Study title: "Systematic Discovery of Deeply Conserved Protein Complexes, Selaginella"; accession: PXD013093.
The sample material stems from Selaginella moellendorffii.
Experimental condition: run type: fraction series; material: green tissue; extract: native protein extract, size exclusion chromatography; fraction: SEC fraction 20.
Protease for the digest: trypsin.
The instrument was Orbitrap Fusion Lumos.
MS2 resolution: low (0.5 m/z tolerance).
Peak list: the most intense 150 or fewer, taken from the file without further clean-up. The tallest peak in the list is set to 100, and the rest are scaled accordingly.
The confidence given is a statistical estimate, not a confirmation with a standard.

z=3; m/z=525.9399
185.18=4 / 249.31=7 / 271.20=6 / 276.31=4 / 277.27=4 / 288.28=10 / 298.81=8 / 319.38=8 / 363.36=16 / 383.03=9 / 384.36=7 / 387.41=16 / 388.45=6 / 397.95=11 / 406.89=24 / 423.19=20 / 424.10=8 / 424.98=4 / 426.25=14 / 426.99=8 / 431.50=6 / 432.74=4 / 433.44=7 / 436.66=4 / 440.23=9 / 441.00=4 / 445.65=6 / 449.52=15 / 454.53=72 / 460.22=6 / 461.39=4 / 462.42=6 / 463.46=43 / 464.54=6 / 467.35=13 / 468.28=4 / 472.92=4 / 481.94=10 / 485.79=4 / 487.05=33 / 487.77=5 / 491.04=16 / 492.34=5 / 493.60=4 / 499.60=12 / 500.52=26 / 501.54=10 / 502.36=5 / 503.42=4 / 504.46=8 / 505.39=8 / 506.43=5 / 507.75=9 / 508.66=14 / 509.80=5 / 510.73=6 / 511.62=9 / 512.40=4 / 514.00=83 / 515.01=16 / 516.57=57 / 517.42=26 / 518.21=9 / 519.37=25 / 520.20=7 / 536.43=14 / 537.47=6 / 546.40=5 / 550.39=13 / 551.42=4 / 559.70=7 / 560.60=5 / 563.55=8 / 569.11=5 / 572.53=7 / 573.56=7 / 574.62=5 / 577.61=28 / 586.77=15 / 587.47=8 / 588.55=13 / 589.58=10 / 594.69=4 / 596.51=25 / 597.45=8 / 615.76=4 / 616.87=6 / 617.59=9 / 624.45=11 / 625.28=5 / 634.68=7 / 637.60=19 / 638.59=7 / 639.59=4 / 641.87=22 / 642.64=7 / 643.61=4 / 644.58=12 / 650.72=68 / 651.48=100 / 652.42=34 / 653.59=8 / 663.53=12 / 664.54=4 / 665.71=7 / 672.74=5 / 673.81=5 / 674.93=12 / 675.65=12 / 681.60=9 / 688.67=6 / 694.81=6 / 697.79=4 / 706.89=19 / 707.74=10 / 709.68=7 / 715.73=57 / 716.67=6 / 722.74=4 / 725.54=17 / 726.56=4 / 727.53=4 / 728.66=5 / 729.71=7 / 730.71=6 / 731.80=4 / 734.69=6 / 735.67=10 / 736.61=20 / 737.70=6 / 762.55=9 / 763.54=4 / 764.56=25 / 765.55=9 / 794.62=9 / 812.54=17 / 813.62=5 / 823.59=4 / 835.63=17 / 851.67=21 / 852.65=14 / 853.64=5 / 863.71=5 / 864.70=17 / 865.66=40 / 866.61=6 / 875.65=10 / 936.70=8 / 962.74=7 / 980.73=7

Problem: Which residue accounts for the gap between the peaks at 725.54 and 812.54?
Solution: Measured gap 87.00 versus residue mass 87.03: a match to serine (S).

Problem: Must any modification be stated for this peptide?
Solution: No, there is none to report.

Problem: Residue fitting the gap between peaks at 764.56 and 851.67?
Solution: gap=87.11; residue=serine (S); residue mass=87.03

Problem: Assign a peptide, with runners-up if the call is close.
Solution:
1) NRPVEESLDLFEK (99%)

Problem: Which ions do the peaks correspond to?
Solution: y2 = 276.31, y4 = 536.43, y5 = 651.48, y6 = 764.56, y6(2+) = 383.03, y7 = 851.67, y8 = 980.73, y8(2+) = 491.04, b2 = 271.20, b4 = 467.35, b5(2+) = 298.81, b6 = 725.54, b6(2+) = 363.36, b7 = 812.54, b7(2+) = 406.89, b8(2+) = 463.46, b10(2+) = 577.61, b11(2+) = 650.72, b12(2+) = 715.73, b8-H2O(2+) = 454.53, b4+i = 468.28, y4+i = 537.47, y5+i = 652.42, b6+i = 726.56, y6+i = 765.55, b7+i = 813.62, y7+i = 852.65

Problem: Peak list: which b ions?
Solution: b2, b4, b5, b6, b7, b8, b10, b11 and b12.

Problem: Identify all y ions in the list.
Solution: y2, y4, y5, y6, y7 and y8.